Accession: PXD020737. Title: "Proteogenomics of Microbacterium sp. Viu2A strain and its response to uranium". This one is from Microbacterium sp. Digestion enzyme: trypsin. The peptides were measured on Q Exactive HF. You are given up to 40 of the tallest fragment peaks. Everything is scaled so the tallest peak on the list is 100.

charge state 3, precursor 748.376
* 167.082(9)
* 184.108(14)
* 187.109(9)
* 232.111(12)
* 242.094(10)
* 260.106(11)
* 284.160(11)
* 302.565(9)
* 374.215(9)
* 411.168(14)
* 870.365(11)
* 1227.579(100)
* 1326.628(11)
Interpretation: QMVSVATSLVPFLEHDDAQR, 90%
Modified residues: none; Matched intensity: 75%; Bonds covered: 5 of 19; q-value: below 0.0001; Neutral mass: 2242.106 Da
What each peak is:
* 167.082(9) = ?
* 184.108(14) = ?
* 187.109(9) = int. VS
* 232.111(12) = a2
* 242.094(10) = b2-H2O
* 260.106(11) = b2
* 284.160(11) = ?
* 302.565(9) = ?
* 374.215(9) = y3
* 411.168(14) = ?
* 870.365(11) = y7
* 1227.579(100) = y10
* 1326.628(11) = y11